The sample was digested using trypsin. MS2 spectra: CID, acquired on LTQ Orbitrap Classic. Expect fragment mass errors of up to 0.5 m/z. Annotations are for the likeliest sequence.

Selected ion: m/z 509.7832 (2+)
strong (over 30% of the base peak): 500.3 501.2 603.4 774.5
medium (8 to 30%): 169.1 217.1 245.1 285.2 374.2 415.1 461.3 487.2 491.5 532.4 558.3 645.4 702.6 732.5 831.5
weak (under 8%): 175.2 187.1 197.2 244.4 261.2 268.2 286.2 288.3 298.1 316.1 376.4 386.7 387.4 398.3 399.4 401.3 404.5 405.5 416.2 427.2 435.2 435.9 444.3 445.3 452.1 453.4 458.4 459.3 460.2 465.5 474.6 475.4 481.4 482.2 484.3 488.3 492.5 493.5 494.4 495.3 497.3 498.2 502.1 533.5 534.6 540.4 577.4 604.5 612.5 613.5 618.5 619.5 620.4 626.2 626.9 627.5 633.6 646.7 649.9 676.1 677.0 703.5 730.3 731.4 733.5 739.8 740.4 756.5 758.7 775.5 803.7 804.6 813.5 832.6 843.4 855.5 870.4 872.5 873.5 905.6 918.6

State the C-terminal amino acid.
K, lysine.

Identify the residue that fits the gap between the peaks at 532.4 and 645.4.
Between the peaks lies a gap of 113.0, matching leucine or isoleucine (L/I), for which the residue mass is 113.1.

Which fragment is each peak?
{"a2": 217.1, "b2": 245.1, "y2": 261.2, "b3 or y3": 374.2, "y4": 461.3, "b4": 487.2, "b4 M+1": 488.3, "y5": 532.4, "y5 M+1": 533.5, "b5-H2O": 540.4, "b5": 558.3, "y6": 645.4, "b7-H2O": 740.4, "y7-H2O": 756.5, "y7": 774.5, "y7 M+1": 775.5, "b8": 872.5, "y8": 905.6}

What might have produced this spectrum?
1. LMELASINK	secure

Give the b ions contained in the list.
b2, b4, b5 and b8.

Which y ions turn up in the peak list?
y2, y4, y5, y6, y7 and y8.

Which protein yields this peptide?
S8 family serine peptidase (KQP68_21420, A0AAQ2PL98), residues 166 to 174 (other genes whose proteins hold it: 2).

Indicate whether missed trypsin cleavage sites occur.
No site was missed.